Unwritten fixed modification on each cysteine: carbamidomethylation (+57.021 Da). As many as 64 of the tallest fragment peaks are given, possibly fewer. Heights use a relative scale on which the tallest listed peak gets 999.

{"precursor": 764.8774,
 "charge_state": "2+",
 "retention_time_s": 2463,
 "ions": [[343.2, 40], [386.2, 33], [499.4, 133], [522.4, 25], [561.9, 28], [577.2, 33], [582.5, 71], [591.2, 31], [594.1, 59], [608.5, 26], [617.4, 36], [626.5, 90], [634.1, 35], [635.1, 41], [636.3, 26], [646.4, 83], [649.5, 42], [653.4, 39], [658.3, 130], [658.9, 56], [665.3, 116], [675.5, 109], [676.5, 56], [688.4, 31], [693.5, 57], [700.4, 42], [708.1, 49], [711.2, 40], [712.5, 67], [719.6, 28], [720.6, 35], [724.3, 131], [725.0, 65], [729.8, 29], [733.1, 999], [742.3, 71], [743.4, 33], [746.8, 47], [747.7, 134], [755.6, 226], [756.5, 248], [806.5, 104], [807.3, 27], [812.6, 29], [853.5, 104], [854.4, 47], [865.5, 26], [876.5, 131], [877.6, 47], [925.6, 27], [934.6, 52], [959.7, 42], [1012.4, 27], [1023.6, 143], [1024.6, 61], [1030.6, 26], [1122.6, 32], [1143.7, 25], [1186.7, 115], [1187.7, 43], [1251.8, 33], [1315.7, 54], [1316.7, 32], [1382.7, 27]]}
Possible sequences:
* NVEYFTEM(ox)PVRK 99%
Modifications: oxidation on M8
Matched intensity: 28%
From protein: Alkaline shock response membrane anchor protein AmaP (NWMN_2088, A0A0H3K9V4)
Position in protein: 155-166
Protein's organism: Staphylococcus aureus
Measured neutral mass: 1527.740 Da
Peaks accounted for: 343.2 b3 | 499.4 y4 | 646.4 y5 | 653.4 b5 | 658.3 y10²⁺ | 755.6 precursor-H2O²⁺ | 865.5 b7-H2O | 876.5 y7 | 877.6 y7+i | 1012.4 b8-H2O | 1023.6 y8 | 1024.6 y8+i | 1030.6 b8 | 1186.7 y9 | 1187.7 y9+i | 1315.7 y10 | 1316.7 y10+i | 1382.7 b11

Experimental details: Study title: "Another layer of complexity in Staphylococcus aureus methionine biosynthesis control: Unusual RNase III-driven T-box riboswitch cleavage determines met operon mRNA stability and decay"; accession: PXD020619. Taxon: Staphylococcus aureus subsp. aureus str. Newman. Experimental condition: strain: Newman; material: cells; medium: chemically defined medium without methionine; treatment: methionine addition after methionine deprivation; dose: 10 mM methionine; time: 60 min after methionine addition; method: Orbitrap Elite, label-free. Peptides were produced with trypsin as the protease. Fragmentation by CID. Expect fragment mass errors of up to 0.5 m/z.